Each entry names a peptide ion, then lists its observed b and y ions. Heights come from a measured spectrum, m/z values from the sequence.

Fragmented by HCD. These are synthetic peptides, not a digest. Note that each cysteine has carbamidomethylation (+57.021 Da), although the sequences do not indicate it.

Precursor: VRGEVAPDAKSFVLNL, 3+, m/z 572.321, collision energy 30
612.3464[999] [b6+]
541.3093[420] [b5+]
246.1448[350] [y2+]
132.1019[320] [y1+]
678.8671[240] [b13++]
824.4261[210] [b8+]
895.4632[200] [b9+]
442.2408[150] [b4+]
629.3329[140] [b12++]
792.4307[100] [b15++]
555.7988[90] [b11++]
735.4092[80] [b14++]
1023.5582[70] [b10+]
306.6768[30] [b6++]
359.2289[30] [y3+]
512.2827[30] [b10++]
256.1768[20] [b2+]
552.3084[20] [y10++]
709.3992[20] [b7+]
820.4927[20] [y7+]
1006.5568[20] [y9+]
1103.6095[10] [y10+]

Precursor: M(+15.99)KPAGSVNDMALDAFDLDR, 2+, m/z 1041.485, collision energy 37
736.3624[999] [y6+]
175.1190[799] [y1+]
403.2299[659] [y3+]
1166.5510[470] [y10+]
1035.5105[350] [y9+]
276.1376[330] [b2+]
1395.6208[310] [y12+]
851.3893[300] [y7+]
1806.8326[290] [y17+]
964.4734[270] [y8+]
1638.7428[260] [y15+]
1281.5780[190] [y11+]
665.3253[140] [y5+]
1494.6893[140] [y13+]
641.2926[130] [y11++]
1581.7213[120] [y14+]
518.2569[110] [y4+]
1709.7799[110] [y16+]

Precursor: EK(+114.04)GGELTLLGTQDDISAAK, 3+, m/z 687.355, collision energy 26
1005.4847[999] [y10+]
942.4891[559] [b8+]
829.4050[410] [b7+]
719.3570[300] [y7+]
948.4633[230] [y9+]
847.4156[220] [y8+]
1118.5688[200] [y11+]
376.2191[140] [y4+]
728.3574[120] [b6+]
415.2061[110] [b7++]
471.7482[110] [b8++]
559.7880[110] [y11++]
474.7353[100] [y9++]
1055.5731[90] [b9+]
604.3301[80] [y6+]
607.3248[80] [b11++]
528.2902[70] [b9++]
147.1128[60] [y1+]
218.1499[60] [y2+]
372.1878[50] [b2+]
424.2114[50] [y8++]
489.3031[50] [y5+]
289.1870[40] [y3+]
503.2460[40] [y10++]
1112.5946[40] [b10+]
1213.6423[40] [b11+]
429.2092[30] [b3+]
556.8010[30] [b10++]
615.2733[30] [b5+]
616.3301[30] [y12++]
486.2307[20] [b4+]
671.3541[20] [b12++]
786.3810[20] [b14++]
886.4391[20] [b16++]
1231.6528[20] [y12+]

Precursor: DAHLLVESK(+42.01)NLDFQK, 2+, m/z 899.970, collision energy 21
806.9383[999] [y13++]
1249.6423[939] [y10+]
1150.5739[889] [y9+]
550.2984[859] [b5+]
649.3668[779] [b6+]
437.2143[769] [b4+]
1362.7263[759] [y11+]
324.1302[539] [b3+]
1021.5313[460] [y8+]
778.4094[450] [b7+]
842.4568[350] [y14++]
422.2398[330] [y3+]
1475.8104[330] [y12+]
537.2667[320] [y4+]
1262.6740[320] [b11+]
1377.7009[300] [b12+]
764.3937[270] [y6+]
934.4993[210] [y7+]
1035.5470[170] [b9+]
275.1714[150] [y2+]
826.9175[150] [b14++]
1524.7693[140] [b13+]
650.3508[130] [y5+]
865.4414[130] [b8+]
1652.8279[120] [b14+]
1149.5898[110] [b10+]
147.1128[100] [y1+]
689.3541[30] [b12++]
762.8883[20] [b13++]

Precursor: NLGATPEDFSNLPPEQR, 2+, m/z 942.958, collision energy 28
626.3256[999] [y5+]
1428.6754[569] [y12+]
228.1343[190] [b2+]
457.2405[160] [b5+]
714.8413[160] [y12++]
356.1928[140] [b4+]
285.1557[130] [b3+]
940.4847[110] [y8+]
1259.5902[100] [b12+]
529.2729[90] [y4+]
1529.7230[90] [y13+]
303.1775[80] [y2+]
765.3652[80] [y13++]
1087.5531[80] [y9+]
739.4097[70] [y6+]
853.4526[50] [y7+]
1202.5801[50] [y10+]
175.1190[30] [y1+]
1032.4633[30] [b10+]
1657.7816[30] [y15+]
798.3629[20] [b8+]
829.3945[20] [y15++]
885.9365[20] [y16++]
945.4312[20] [b9+]
1146.5062[20] [b11+]
1331.6227[20] [y11+]

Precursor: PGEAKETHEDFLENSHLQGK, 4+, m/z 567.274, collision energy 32
723.6784[999] [y19+++]
621.2753[777] [b11++]
445.2769[710] [y4+]
547.7411[666] [b10++]
783.4108[599] [y7+]
912.4534[577] [y8+]
204.1343[566] [y2+]
155.0815[522] [b2+]
582.3358[522] [y5+]
742.3386[444] [b13++]
284.1241[422] [b3+]
425.7063[411] [b8++]
661.6570[411] [y17+++]
552.2655[400] [y14+++]
677.8173[389] [b12++]
490.2276[377] [b9++]
291.6715[366] [y5++]
669.3679[366] [y6+]
332.1928[355] [y3+]
708.8413[333] [y12++]
518.5829[322] [y13+++]
392.2090[311] [y7++]
335.1876[278] [y6++]
147.1128[266] [y1+]
355.1612[244] [b4+]
644.3200[244] [y11++]
842.8761[244] [b15++]
586.8066[233] [y10++]
799.3601[211] [b14++]
607.9395[200] [b16+++]
637.9780[189] [y16+++]
713.3464[189] [b7+]
777.3708[166] [y13++]
513.2723[155] [y9++]
707.3275[155] [b19+++]
688.3203[144] [b18+++]
1025.5375[144] [y9+]
595.2797[133] [y15+++]
612.2988[133] [b6+]
704.6713[133] [y18+++]
827.8947[122] [y14++]
456.7303[111] [y8++]
1172.6058[111] [y10+]
892.4159[89] [y15++]
956.4634[89] [y16++]
645.6342[78] [b17+++]
483.2562[67] [b5+]
911.4056[67] [b16++]
850.4053[55] [b8+]
991.9819[55] [y17++]
1287.6328[55] [y11+]
357.1768[44] [b7++]
452.2140[44] [b12+++]
533.2425[33] [b14+++]
979.4479[33] [b9+]
1241.5433[33] [b11+]

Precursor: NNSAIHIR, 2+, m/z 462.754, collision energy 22
696.4152[999] [y6+]
538.3460[879] [y4+]
425.2619[649] [y3+]
229.0931[619] [b2+]
609.3831[529] [y5+]
405.7327[360] [y7++]
316.1252[270] [b3+]
175.1190[240] [y1+]
348.7112[200] [y6++]
288.2030[180] [y2+]
387.1623[170] [b4+]
750.3893[120] [b7+]
500.2463[90] [b5+]
637.3052[90] [b6+]
810.4581[60] [y7+]

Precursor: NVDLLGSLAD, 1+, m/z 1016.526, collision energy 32
329.1456[999] [b3+]
442.2296[729] [b4+]
214.1186[490] [b2+]
555.3137[190] [b5+]
699.3672[160] [b7+]
612.3351[100] [b6+]
575.3035[60] [y6+]
812.4512[50] [b8+]
205.0819[30] [y2+]
318.1660[20] [y3+]
688.3876[20] [y7+]
883.4883[20] [b9+]